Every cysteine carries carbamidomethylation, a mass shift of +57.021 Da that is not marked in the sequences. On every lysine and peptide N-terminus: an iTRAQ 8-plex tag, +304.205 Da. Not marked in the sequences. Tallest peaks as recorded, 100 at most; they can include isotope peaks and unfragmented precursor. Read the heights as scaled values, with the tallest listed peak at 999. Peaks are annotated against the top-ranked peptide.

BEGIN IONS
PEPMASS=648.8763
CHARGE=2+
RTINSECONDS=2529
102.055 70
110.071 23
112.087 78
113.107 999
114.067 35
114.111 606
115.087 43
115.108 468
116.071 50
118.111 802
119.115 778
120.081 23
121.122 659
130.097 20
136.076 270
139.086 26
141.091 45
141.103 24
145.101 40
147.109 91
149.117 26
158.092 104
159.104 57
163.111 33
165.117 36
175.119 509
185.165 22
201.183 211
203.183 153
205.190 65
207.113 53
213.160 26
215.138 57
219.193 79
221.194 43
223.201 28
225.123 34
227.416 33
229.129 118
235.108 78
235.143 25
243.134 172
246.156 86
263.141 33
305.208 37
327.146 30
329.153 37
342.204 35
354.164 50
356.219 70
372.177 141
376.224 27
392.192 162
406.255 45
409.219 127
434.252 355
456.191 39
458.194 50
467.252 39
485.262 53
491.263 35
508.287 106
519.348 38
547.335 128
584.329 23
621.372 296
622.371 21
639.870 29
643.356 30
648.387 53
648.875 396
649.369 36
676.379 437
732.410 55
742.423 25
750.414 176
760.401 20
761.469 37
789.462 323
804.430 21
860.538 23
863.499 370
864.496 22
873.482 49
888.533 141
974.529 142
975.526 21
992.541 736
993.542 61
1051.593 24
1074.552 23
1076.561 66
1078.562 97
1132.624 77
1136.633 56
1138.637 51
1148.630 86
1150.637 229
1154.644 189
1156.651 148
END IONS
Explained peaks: 175.119 y1+ +R, 246.156 y2+ +A, 409.219 y3+ +Y, 508.287 y4+ +V, 621.372 y5+ +L, 750.414 y6+ +E, 863.499 y7+ +L, 434.252 b1+ +E, 547.335 b2+ +L, 676.379 b3+ +E, 789.462 b4+ +L, 888.533 b5+ +V, 1051.593 b6+ +Y, 158.092 y1-NH3+, 229.129 y2-NH3+, 392.192 y3-NH3+, 491.263 y4-NH3+, 732.410 y6-H2O+, 406.255 a1+, 519.348 a2+, 761.469 a4+, 860.538 a5+, 639.870 prec-H2O++, 648.875 prec++, 185.165 int LV-CO, 207.113 int YA-CO, 213.160 int LV, 215.138 int LE-CO, 225.123 int LE-H2O, 235.108 int YA, 235.143 int VY-CO, 243.134 int LE, 263.141 int VY, 342.204 int ELV, 356.219 int LEL, 376.224 int LVY, 102.055 imm(E), 112.087 imm(R-NH3), 136.076 imm(Y), 113.107 reporter, 114.111 reporter, 115.108 reporter, 118.111 reporter, 119.115 reporter, 121.122 reporter, 622.371 y5+ isotope, 864.496 y7+ isotope
Peptide call: ELELVYAR (confidence 0.99)
Formula: C52[13C]7H97N14[15N]O17 | Calculated mass: 1295.7392 Da | Error: -0.9 ppm | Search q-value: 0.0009 | Protein's organism: Capra hircus | Neutral mass: 1295.738 Da

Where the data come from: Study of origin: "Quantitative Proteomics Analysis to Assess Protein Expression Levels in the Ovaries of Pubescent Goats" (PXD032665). The sample was taken from Capra hircus. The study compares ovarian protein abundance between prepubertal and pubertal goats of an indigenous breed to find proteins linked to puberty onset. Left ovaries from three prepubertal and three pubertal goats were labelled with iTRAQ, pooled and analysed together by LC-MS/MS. Ovarian proteins extracted, trypsin digested, iTRAQ labelled and pooled; Easy-nLC 1200 C18 nano-LC (60 min gradient) coupled to Orbitrap Exploris 480, nano-ESI positive, data-dependent acquisition with HCD. Proteins were subjected to digestion with trypsin.